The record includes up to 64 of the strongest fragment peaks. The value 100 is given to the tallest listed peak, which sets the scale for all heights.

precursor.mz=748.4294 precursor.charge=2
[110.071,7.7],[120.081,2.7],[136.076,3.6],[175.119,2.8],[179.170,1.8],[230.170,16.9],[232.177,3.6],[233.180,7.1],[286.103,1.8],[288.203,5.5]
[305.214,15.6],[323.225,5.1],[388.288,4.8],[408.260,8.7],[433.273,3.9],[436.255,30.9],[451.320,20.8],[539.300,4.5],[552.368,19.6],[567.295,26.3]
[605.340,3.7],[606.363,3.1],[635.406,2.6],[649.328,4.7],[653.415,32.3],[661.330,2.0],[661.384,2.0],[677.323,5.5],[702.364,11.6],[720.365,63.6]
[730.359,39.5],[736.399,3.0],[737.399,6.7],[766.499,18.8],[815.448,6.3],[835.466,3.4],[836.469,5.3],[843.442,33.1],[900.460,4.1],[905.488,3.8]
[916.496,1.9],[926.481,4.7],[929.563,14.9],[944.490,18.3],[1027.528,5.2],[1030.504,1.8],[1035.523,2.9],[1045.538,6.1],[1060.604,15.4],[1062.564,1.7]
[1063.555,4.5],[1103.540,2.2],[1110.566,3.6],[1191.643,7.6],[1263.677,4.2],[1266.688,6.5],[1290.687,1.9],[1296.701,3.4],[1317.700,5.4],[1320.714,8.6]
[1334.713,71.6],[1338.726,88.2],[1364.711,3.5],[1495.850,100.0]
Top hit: [+304.2071]-MMYLTTK[+304.2071] (secure, 99%)
Chemical formula: C55[13C]14H116N10[15N]4O17S2
Backbone bonds with an ion: 6 of 6
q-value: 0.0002
Observed mass: 1494.844 Da
Identified fragments:
451.320: y1
552.368: y2
653.415: y3
766.499: y4
929.563: y5
1060.604: y6
436.255: b1
567.295: b2
730.359: b3
843.442: b4
944.490: b5
1045.538: b6
635.406: y3-H2O
926.481: b5-H2O
1027.528: b6-H2O
408.260: a1
539.300: a2
702.364: a3
815.448: a4
916.496: a5
1495.850: parent
136.076: imm(Y)
305.214: intact tag

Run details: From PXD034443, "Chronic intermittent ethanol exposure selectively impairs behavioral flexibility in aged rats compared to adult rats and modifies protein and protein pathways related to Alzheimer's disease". The analysed material came from Rattus norvegicus. Sample conditions: material: hippocampus; time: young adult (8 weeks old at start); tmt mix: ethanol gavage and water gavage rats; fraction: 22. Protease: trypsin. Acquired on Q Exactive HF.